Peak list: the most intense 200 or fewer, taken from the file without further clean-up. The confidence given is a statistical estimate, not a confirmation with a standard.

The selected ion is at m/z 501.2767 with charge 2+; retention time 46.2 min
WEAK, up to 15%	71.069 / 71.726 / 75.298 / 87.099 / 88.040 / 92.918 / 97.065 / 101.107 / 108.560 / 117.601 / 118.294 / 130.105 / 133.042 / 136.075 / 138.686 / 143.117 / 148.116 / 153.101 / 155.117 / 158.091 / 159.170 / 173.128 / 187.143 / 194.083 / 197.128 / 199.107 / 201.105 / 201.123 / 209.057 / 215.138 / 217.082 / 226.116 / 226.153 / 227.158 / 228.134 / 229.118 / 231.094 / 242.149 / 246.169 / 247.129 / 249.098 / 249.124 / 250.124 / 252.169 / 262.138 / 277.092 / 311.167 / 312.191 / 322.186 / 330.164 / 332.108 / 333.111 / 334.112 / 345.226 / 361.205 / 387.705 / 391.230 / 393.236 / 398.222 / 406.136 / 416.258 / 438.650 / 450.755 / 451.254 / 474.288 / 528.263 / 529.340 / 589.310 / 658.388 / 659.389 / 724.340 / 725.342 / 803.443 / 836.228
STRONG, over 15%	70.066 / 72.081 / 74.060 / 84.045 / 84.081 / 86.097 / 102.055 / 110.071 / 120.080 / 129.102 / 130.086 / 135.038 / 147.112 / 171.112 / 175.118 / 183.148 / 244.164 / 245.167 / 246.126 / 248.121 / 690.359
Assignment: TPLTDIVDK
Probability: 0.99
Formula: C44H76N10O16 | Theoretical neutral mass: 1000.5441 Da | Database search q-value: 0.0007 | Organism: Nitrospira moscoviensis | Neutral mass: 1000.539 Da | Specificity: one end was not made by the enzyme | Order taken from the database: none
Peak annotations:
  86.097 L/I immonium
  70.066 P immonium
  72.081 V immonium
  147.112 y1
  84.081 K-NH3 immonium
  129.102 y1-H2O
  74.060 a1
  171.112 a2
  690.359 y6
  130.086 y1-NH3
  199.107 b2
  262.138 y2
  330.164 internal LTD
  803.443 y7
  101.107 K immonium
  361.205 y3
  130.105 y1-H2O isotope
  312.191 b3
  474.288 y4
  450.755 y8^2+
  87.099 L/I immonium isotope
  589.310 y5
  528.263 b5
  148.116 y1 isotope
  88.040 D immonium
  71.069 P immonium isotope

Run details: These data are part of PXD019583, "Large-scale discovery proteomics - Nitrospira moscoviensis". organism=Nitrospira moscoviensis. Experimental condition: run type: fraction series; strain: M-1; genome: NZ_CP011801.1; material: cells; medium: NOB mineral salts medium with nitrite; setting: membrane bioreactor, steady state; extract: soluble protein fraction, high pH reversed-phase fractionated; fraction: high pH fraction 2. The proteins underwent trypsin digestion. The measurements were made on Q Exactive.